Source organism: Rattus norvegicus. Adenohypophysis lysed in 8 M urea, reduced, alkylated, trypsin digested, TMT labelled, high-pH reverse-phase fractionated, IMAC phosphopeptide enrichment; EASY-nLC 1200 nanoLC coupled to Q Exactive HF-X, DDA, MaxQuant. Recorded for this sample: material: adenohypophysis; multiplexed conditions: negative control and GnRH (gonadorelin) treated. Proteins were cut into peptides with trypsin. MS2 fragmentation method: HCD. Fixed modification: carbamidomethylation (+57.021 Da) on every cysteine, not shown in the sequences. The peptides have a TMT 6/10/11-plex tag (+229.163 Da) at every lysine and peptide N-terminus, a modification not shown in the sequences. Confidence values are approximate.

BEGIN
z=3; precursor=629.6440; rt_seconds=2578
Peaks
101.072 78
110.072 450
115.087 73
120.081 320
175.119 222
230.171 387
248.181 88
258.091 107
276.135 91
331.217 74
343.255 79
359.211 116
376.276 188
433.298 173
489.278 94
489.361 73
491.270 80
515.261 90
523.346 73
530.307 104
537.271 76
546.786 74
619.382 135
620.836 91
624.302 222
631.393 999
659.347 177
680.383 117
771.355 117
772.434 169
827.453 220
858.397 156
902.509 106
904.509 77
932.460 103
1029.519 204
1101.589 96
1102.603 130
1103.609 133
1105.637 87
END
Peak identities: 175.119 y1, 530.307 y4, 659.347 y5, 772.434 y6, 932.460 y7, 1029.519 y8, 515.261 y8 2+, 537.271 b2, 624.302 b3, 858.397 b5, 101.072 imm Q, 120.081 imm F, 230.171 whole tag
Sequences that fit: {"FCSFSPCIEQVQR": 0.99}
Modified residues: only the fixed ones; Formula: C79[13C]4H128N21[15N]O24S2; Monoisotopic mass: 1885.9018 Da; Mass error: +4.4 ppm; Explained intensity: 36%; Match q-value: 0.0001; Protein: tRNA (adenine(58)-N(1))-methyltransferase catalytic subunit TRMT61A (Trmt61a, Q6AY46); Taxon: Rattus norvegicus; Observed mass: 1885.910 Da; Order not shown by the fragments: F1-C2, F4-S5, Q10-Q12